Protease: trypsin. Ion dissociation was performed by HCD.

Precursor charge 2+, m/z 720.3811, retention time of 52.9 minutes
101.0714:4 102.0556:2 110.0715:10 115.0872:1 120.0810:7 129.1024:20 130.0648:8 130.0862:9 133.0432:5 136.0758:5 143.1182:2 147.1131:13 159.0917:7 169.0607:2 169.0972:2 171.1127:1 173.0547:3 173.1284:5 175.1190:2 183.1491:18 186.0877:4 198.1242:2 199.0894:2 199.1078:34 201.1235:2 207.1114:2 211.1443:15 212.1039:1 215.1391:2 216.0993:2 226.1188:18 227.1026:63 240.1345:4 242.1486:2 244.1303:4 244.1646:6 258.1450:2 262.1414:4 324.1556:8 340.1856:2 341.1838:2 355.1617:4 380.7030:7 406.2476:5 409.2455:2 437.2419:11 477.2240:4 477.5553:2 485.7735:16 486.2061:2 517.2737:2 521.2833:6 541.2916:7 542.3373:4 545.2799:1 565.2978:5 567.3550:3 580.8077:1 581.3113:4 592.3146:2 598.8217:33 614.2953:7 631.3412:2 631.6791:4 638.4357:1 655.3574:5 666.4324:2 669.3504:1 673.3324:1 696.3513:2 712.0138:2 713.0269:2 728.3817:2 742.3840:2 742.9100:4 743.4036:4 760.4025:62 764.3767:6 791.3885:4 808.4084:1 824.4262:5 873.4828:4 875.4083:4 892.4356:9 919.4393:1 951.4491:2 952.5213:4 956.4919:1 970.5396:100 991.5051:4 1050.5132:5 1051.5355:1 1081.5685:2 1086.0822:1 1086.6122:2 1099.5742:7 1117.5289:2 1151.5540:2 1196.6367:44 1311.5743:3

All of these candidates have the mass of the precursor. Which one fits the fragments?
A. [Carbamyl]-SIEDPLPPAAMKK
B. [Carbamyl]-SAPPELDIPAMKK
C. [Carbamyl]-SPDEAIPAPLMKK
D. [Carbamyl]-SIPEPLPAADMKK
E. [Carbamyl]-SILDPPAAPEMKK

Candidate D: [Carbamyl]-SIPEPLPAADMKK. The counts of b and y ions that match are 7 for A, 3 for B, 3 for C, 16 for D and 7 for E.

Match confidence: 0.99
Assignments: 102.0556: Imm-E; 129.1024: y1-H2O; 130.0862: y1-NH3; 147.1131: y1; 169.0972: internal PA; 183.1491: internal IP-CO; 199.1078: internal PE-CO; 211.1443: internal IP; 226.1188: b2-H2O; 227.1026: internal PE; 240.1345: internal PAA; 244.1303: b2; 324.1556: internal PEP; 340.1856: internal IPE; 341.1838: b3; 355.1617: internal PAAD; 380.7030: y7(2+); 406.2476: y3; 437.2419: y8(2+); 485.7735: y9(2+); 521.2833: y4; 541.2916: y10-H2O(2+); 565.2978: internal PLPAAD; 592.3146: y5; 598.8217: y11(2+); 614.2953: internal PAADMK; 655.3574: y12(2+); 742.3840: y7-H2O; 760.4025: y7; 873.4828: y8; 952.5213: y9-H2O; 970.5396: y9; 1081.5685: y10-H2O; 1099.5742: y10; 1196.6367: y11